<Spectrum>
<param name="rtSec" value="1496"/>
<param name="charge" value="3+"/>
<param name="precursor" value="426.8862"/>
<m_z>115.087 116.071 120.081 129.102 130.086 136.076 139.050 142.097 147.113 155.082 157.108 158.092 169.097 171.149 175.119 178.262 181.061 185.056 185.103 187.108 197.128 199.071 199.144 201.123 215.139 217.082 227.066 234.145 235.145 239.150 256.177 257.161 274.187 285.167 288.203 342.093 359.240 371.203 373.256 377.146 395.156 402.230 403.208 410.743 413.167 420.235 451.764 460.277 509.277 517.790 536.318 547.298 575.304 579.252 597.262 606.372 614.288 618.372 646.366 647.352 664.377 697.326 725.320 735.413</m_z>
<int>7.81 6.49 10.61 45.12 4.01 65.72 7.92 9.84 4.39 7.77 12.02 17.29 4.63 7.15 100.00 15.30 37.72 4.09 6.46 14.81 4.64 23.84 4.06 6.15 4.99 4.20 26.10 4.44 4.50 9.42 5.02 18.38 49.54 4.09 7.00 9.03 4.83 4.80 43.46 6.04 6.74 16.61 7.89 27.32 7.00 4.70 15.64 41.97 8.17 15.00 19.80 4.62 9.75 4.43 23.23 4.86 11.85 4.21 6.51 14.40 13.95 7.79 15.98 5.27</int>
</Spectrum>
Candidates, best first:
* EDDVRQYVVR, probability 0.99
Monoisotopic mass: 1277.6364 Da
Explained intensity: 64%
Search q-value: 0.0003
Source protein: Small ribosomal subunit protein eS6 (RPS6, P62753)
Taxon: Homo sapiens
Order taken from the database: none
Interpreted peaks: y1 = 175.119 | y2 = 274.187 | y3 = 373.256 | y4 = 536.318 | y5 = 664.377 | y6^2 = 410.743 | y7^2 = 460.277 | y8^2 = 517.790 | y9^2 = 575.304 | y1-H2O = 157.108 | y1-NH3 = 158.092 | y2-H2O = 256.177 | y2-NH3 = 257.161 | y5-NH3 = 647.352 | y6-NH3^2 = 402.230 | y7-NH3^2 = 451.764 | y8-NH3^2 = 509.277 | b2-H2O = 227.066 | b3-H2O = 342.093 | b5-H2O = 597.262 | b6-H2O = 725.320 | a2 = 217.082 | internal VV-CO = 171.149 | internal VV = 199.144 | internal RQ = 285.167 | internal DVR = 371.203 | internal VRQY = 547.298 | imm. Y = 136.076

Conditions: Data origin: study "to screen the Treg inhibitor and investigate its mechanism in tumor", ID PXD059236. Organism: Homo sapiens. Sample details: strain: HEK293T expressing RUNX1-Clu-Myc; genotype: overexpression of RUNX1-Clu-Myc; treatment: MG132 then Lanatoside C; dose: MG132 5 µM; time: MG132 1 h, then Lanatoside C 6 h. enzyme=trypsin. Recorded with HCD fragmentation (instrument: Orbitrap Fusion Lumos).